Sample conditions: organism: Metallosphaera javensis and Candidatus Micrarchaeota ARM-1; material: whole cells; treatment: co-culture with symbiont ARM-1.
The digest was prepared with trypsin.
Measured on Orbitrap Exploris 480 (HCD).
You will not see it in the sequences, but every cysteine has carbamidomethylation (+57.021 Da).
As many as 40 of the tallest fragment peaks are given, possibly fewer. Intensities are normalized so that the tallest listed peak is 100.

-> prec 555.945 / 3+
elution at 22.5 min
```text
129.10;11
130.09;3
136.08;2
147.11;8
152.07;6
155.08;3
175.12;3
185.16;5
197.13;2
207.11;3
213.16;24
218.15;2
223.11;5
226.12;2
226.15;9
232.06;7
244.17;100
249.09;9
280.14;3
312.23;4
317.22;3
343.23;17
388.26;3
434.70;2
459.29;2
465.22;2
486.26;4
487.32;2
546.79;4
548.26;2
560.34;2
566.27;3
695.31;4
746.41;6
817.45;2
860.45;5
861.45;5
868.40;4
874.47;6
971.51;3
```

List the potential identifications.
AAHANTEPGAGSDVAGIK
ID confidence: 99%

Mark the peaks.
{"147.11": "y1", "317.22": "y3", "388.26": "y4", "487.32": "y5", "244.17": "y5(2+)", "746.41": "y8", "817.45": "y9", "874.47": "y10", "971.51": "y11", "486.26": "y11(2+)", "280.14": "b3", "465.22": "b5", "566.27": "b6", "695.31": "b7", "129.10": "y1-H2O", "130.09": "y1-NH3", "548.26": "b6-H2O", "155.08": "internal PG", "226.12": "internal PGA"}

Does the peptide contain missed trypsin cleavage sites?
Missed sites: 0.

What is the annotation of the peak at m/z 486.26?
The annotation at m/z 486.26 is y11(2+), which stands for the last 11 residues (PGAGSDVAGIK), charge 2+.